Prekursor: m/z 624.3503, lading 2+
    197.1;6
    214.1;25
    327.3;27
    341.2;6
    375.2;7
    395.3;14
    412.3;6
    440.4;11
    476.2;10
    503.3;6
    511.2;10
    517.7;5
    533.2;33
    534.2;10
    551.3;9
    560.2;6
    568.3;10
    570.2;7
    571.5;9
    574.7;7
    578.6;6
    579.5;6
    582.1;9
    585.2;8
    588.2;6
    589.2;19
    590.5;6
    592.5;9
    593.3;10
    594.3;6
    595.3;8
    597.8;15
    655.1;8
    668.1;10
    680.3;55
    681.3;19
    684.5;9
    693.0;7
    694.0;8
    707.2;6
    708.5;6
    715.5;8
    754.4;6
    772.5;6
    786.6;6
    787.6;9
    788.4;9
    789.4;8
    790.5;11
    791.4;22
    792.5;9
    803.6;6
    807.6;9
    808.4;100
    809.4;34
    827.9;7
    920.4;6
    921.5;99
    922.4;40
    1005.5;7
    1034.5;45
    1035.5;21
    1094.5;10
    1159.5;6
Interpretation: VNIIQFGTGYK[Label:13C(6)15N(2)]
Estimated confidence: firm
Close rivals: none
Mods: a heavy SILAC label on K11 | Error: +4.7 ppm | Explained intensity: 66% | Backbone bonds with an ion: 7 of 10 | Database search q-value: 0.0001 | Measured neutral mass: 1246.686 Da | Residues the ladder does not order: V1-N2, G9-K11
Fragment ions: b2-NH3 = 197.1; b2 = 214.1; b3 = 327.3; y3 = 375.2; a4 = 412.3; b4 = 440.4; y4 = 476.2; y9(2+) = 517.7; y5 = 533.2; y5 iso1 = 534.2; b5-NH3 = 551.3; b5 = 568.3; y6 = 680.3; y6 iso1 = 681.3; b6 = 715.5; b7-H2O = 754.4; b7 = 772.5; y7-NH3 = 791.4; y7-NH3 iso1 = 792.5; y7 = 808.4; y7 iso1 = 809.4; y8 = 921.5; y8 iso1 = 922.4; y9 = 1034.5; y9 iso1 = 1035.5

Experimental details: The sample originates from Homo sapiens. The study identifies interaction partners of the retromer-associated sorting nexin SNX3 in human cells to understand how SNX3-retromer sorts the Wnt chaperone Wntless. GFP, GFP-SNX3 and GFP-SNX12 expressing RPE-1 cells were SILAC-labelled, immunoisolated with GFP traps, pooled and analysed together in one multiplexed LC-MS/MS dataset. Proteins were proteolysed with trypsin. Fragmentation: CID; instrument: LTQ Orbitrap Velos. Expect fragment mass errors of up to 0.5 m/z.